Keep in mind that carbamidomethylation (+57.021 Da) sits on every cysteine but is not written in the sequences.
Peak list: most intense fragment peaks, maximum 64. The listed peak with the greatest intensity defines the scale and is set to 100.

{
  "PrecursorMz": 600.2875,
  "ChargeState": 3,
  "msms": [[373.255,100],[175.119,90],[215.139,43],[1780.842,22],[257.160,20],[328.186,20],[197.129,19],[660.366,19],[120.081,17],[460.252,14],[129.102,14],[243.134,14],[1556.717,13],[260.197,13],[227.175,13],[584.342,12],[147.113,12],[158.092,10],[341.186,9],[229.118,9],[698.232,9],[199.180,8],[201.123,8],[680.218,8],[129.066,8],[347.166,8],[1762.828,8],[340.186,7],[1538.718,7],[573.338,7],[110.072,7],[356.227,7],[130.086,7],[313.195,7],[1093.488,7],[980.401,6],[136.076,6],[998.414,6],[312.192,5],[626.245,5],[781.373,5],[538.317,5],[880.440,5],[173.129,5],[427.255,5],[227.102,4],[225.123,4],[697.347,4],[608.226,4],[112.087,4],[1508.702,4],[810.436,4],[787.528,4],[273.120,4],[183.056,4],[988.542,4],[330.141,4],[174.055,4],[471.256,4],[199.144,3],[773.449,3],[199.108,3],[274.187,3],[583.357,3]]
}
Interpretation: EISSQDISGALSLIGDR + a calcium ion in place of two protons (+37.947 Da) (site open)
Conf.: 0.90
Ion assignments: 175.119 y1+, 215.139 a2+, 660.366 y6+, 460.252 y4+, 243.134 b2+, 1556.717 y15+, 158.092 y1-NH3+, 698.232 b6+, 680.218 b6-H2O+, 347.166 y3+, 1538.718 y15-H2O+, 573.338 y5+, 225.123 b2-H2O+, 112.087 R-NH3 immonium, 273.120 y2-NH3+, 988.542 y10+, 330.141 y3-NH3+, 773.449 y7+

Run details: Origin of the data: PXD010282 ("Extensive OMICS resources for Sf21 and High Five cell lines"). The study's record names Spodoptera frugiperda and Trichoplusia ni. Sample details: strain: Sf21; material: cells; extract: tryptic peptides, high pH reversed-phase prefractionated; method: MaxQuant Andromeda peak list, HCD FTMS. Proteolytic enzyme: trypsin. Fragment peaks have been charge-reduced to 1+ wherever their charge could be determined.